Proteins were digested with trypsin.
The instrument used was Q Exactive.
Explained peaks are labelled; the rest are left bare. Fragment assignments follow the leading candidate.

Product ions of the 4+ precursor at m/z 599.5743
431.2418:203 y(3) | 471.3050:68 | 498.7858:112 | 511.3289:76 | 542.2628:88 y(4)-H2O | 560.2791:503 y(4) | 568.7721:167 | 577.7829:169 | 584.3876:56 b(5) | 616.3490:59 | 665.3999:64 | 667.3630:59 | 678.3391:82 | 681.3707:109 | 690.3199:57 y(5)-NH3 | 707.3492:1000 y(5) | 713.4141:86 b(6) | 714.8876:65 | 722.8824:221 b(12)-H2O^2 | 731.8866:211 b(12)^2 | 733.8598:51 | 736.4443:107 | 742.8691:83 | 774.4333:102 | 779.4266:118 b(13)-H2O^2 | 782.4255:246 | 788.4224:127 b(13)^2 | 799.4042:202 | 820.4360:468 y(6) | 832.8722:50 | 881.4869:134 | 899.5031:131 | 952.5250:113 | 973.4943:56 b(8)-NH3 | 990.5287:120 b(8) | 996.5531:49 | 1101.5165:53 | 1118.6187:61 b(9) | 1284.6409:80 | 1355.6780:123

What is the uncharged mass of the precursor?
The value is 2394.268 Da, the product of (m/z − 1.00728) and 4.

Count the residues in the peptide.
Residues: 19.

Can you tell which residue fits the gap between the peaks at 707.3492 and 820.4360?
Delta = 113.0868; match: leucine or isoleucine (L/I) (residue mass 113.0841).

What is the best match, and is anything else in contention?
TLKQLENYKNETILFEQQR, confident

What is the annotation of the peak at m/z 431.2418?
Ion: y(3). m/z: 431.2418. Corresponds to the last 3 residues (QQR), charge 1+.

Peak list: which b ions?
b5, b6, b8, b9, b12 and b13.

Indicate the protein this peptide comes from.
ATP synthase subunit b, chloroplastic (atpF, P56759), residues 117 to 135.

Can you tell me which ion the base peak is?
Assignment for m/z 707.3492: y(5), i.e. the last 5 residues (FEQQR), charge 1+.